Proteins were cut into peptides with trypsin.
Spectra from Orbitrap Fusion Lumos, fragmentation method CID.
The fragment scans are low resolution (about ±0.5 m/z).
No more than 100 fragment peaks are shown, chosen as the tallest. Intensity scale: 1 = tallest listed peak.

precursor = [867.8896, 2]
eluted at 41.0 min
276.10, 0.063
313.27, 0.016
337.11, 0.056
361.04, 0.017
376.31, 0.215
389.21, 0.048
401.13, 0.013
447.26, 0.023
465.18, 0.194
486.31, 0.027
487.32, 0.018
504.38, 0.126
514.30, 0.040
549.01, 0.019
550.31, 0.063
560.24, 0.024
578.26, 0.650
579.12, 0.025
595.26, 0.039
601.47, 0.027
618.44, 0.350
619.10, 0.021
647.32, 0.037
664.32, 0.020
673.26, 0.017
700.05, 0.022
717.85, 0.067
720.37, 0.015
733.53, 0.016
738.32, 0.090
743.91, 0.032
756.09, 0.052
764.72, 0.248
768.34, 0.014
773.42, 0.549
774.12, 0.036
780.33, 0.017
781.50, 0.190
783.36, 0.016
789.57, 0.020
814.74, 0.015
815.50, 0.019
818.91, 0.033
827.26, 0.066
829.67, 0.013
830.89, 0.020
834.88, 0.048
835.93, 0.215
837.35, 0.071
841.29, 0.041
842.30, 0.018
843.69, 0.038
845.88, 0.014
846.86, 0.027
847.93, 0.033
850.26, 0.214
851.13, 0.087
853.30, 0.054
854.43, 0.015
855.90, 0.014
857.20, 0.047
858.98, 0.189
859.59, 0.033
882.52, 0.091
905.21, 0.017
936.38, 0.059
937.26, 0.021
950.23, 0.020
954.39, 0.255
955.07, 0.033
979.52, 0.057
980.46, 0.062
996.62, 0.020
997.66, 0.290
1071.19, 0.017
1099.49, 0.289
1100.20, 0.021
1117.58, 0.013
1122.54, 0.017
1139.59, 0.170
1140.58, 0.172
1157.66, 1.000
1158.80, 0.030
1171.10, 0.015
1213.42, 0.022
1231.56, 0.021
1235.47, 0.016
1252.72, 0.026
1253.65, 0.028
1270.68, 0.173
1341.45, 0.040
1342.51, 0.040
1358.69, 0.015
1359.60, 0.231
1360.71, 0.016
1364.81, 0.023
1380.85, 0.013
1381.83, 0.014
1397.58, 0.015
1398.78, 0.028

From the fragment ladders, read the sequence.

The neutral mass calculated from the precursor m/z 867.8896 and charge 2+ is 1733.765 Da.

y-ion ladder, read starting at the C-terminus, from H2O plus a proton (19.018):
y1 376.31: +357.29 = K(+229.16)
y2 504.38: +128.07 = Q
y3 618.44: +114.06 = N
y4 781.50: +163.06 = Y
y5 882.52: +101.02 = T
y6 997.66: +115.14 = D
y7 1157.66: +160.00 = C(+57.02)
y8 1270.68: +113.02 = L/I
y9 1398.78: +128.10 = Q
Subtracting the last y ion from MH+: 335.99 = a gap, not read here

We read the b series from the N-terminus, starting from a proton (1.007):
b ion 337.11: +336.10 = a gap, not read here
b ion 465.18: +128.07 = Q
b ion 578.26: +113.08 = L/I
b ion 738.32: +160.06 = C(+57.02)
b ion 853.30: +114.98 = D
b ion 954.39: +101.09 = T
b ion 1231.56: +277.17 = a gap that may be N + Y (this step gives no order)
b ion 1359.60: +128.04 = Q
Delta (MH+ - H2O - last b): 357.16 = K(+229.16)

Partial sequence: [336.10]QLC[+57.0215]DTYNQK[+229.1629]. Any L could be I.

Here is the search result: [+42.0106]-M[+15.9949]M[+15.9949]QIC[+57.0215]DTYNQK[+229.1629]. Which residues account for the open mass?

[+42.0106]-M[+15.9949]M[+15.9949] accounts for the 336.10 gap (calc. 336.081).
The whole peptide comes to 1733.763 Da, against 1733.765 measured.

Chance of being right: 99%
Explained peaks: b2 (337.11); y1 (376.31); b3-H2O (447.26); b3 (465.18); y2-H2O (486.31); y2 (504.38); a4 (550.31); b4-H2O (560.24); b4 (578.26); b4 M+1 (579.12); y3-NH3 (601.47); y3 (618.44); y9²⁺ (700.05); b5 (738.32); y10²⁺ (773.42); y4 (781.50); b6 (853.30); b6 M+1 (854.43); p-H2O²⁺ (858.98); y5 (882.52); b7-H2O (936.38); b7 (954.39); y6-H2O (979.52); y6-NH3 (980.46); y6 (997.66); b8-H2O (1099.49); y7-H2O (1139.59); y7-NH3 (1140.58); y7 (1157.66); y7 M+1 (1158.80); b9-H2O (1213.42); b9 (1231.56); y8-H2O (1252.72); y8-NH3 (1253.65); y8 (1270.68); b10-H2O (1341.45); b10-NH3 (1342.51); b10 (1359.60); b10 M+1 (1360.71); y9 (1398.78)